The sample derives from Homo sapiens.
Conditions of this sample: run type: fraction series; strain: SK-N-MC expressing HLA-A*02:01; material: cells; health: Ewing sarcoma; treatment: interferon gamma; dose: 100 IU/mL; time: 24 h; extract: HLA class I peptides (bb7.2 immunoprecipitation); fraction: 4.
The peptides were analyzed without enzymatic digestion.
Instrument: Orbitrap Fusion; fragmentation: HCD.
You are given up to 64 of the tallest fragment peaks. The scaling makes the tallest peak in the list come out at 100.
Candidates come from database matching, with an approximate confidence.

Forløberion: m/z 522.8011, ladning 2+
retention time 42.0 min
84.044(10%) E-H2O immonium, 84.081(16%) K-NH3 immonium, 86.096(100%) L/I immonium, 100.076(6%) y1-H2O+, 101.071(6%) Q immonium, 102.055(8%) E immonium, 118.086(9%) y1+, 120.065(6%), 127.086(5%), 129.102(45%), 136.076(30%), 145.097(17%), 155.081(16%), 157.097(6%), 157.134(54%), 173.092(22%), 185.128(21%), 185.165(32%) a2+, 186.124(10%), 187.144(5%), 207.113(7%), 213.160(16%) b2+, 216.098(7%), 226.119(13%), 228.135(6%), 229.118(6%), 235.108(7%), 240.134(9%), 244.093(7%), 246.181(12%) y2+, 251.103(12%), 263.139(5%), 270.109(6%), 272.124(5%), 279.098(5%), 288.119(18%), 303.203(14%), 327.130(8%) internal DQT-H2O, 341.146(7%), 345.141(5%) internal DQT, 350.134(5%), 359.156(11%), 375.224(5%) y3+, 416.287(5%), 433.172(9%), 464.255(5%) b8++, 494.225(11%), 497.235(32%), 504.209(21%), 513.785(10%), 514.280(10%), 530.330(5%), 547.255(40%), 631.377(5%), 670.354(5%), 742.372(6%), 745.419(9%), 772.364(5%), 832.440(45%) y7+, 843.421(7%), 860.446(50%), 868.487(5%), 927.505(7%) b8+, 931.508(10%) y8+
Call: LVDQTIEKV
Assignment confidence: more likely than not, 75%
Not ruled out: IVDQTIEKV - less likely, 20%
The sequence fits with Ile and with Leu.
Observed mass: 1043.588 Da
Further peaks fit a co-eluting peptide: ALDNTNIGKV/2 at m/z 522.79, with b2+ 185.128, y3+ 303.203, y4+ 416.287, y5+ 530.330, y6+ 631.377, b7+ 742.372, y7+ 745.419, y8+ 860.446